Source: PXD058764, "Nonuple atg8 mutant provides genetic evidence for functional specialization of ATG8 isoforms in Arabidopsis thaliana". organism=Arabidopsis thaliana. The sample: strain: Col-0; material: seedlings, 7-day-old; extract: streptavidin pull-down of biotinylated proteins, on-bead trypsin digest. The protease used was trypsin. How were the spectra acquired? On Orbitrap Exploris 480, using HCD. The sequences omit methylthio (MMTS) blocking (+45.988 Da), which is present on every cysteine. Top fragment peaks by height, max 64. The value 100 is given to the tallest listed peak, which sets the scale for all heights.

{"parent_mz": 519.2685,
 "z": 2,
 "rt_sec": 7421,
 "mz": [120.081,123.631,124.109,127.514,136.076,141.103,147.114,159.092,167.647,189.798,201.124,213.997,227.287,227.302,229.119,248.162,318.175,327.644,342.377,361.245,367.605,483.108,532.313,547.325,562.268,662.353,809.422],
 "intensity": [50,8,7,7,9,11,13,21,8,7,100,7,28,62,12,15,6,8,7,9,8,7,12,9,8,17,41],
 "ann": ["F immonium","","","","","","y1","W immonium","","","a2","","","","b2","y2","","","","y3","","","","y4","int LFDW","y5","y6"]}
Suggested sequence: DLFDWLTK
Certainty: secure
PTMs: none | Mass error: -0.5 ppm | Backbone bonds with an ion: 6 of 7 | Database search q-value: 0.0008 | Observed mass: 1036.522 Da | Order taken from the database: D1-L2